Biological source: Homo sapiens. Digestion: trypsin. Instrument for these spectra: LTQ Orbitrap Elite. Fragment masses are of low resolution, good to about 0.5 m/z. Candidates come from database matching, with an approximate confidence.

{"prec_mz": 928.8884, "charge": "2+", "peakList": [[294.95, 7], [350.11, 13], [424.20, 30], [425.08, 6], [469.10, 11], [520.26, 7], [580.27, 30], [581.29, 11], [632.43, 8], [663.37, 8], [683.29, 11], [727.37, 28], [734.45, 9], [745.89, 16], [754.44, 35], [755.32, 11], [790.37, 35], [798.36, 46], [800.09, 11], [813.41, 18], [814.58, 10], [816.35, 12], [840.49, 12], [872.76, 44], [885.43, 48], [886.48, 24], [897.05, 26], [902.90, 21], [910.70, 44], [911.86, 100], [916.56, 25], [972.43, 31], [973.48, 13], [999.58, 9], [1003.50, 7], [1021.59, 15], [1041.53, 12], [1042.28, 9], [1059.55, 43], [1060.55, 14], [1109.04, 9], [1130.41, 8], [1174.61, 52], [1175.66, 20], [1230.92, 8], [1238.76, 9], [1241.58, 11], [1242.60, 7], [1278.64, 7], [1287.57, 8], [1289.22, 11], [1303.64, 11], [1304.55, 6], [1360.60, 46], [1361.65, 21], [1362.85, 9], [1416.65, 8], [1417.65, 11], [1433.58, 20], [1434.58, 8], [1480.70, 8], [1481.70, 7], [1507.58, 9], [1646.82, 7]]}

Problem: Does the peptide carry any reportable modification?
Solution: Yes, as follows: oxidation on M12 and a heavy SILAC label on R17.

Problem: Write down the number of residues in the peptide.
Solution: 17 amino acid residues.

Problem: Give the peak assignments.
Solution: 350.11 = b3; 424.20 = y3; 425.08 = y3 isotope; 580.27 = y5; 581.29 = y5 isotope; 683.29 = b6; 727.37 = y6; 754.44 = y14++; 798.36 = b7 or y7; 885.43 = y8; 886.48 = y8 isotope; 972.43 = y9; 973.48 = y9 isotope; 1041.53 = y10-H2O; 1059.55 = y10; 1060.55 = y10 isotope; 1130.41 = b11; 1174.61 = y11; 1175.66 = y11 isotope; 1303.64 = y12; 1304.55 = y12 isotope; 1360.60 = y13; 1361.65 = y13 isotope; 1433.58 = b14; 1434.58 = b14 isotope; 1507.58 = y14

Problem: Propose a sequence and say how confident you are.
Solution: YDAFGEDSSSAM[Oxidation]GVENR[Label:13C(6)]
Posterior probability: 99%

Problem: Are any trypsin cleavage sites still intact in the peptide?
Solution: No.

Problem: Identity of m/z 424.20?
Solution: Ion: y3. m/z: 424.20. Corresponds to the last 3 residues (ENR), charge 1+.

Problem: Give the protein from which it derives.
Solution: Nucleolar protein 58 (NOP58, Q9Y2X3), residues 372 to 388.